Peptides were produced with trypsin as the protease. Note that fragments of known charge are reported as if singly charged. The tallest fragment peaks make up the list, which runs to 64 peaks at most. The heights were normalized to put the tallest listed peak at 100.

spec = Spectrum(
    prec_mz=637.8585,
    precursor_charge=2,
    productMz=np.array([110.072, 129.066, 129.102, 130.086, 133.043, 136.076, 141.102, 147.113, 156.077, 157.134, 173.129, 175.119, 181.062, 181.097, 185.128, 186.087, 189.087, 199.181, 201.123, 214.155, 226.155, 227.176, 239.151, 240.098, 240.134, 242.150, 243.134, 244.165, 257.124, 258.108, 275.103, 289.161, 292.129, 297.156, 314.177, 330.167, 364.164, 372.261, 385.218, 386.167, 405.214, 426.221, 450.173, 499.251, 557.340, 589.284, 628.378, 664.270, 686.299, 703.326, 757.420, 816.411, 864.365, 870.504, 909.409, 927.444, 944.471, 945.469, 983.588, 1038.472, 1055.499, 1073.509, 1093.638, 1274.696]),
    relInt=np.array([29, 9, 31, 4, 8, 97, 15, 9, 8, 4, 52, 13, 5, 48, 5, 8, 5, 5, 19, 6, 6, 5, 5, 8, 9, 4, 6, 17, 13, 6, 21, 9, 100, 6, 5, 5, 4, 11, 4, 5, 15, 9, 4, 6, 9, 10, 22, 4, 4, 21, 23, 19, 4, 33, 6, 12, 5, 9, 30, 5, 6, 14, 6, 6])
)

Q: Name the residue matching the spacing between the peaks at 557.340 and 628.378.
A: Observed 71.038, residue mass 71.037, matched to alanine (A).

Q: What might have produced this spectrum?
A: YQILEAGQKPK
Certainty: confident
Other candidates: n/a

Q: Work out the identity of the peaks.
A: {"internal-AG": 129.066, "y1-H2O": 129.102, "y1-NH3": 130.086, "immonium Y": 136.076, "y1": 147.113, "internal-GQ": 186.087, "internal-IL-CO": 199.181, "internal-QI-CO": 214.155, "y2-H2O": 226.155, "internal-IL": 227.176, "internal-EAG-H2O": 240.098, "internal-QI": 242.150, "internal-LE": 243.134, "y2": 244.165, "internal-AGQ": 257.124, "internal-EAG": 258.108, "b2-NH3": 275.103, "b2": 292.129, "y3": 372.261, "internal-AGQK": 385.218, "internal-EAGQ": 386.167, "b3": 405.214, "y5": 557.340, "y6": 628.378, "y7": 757.420, "y8": 870.504, "y9": 983.588, "y10-H2O": 1093.638}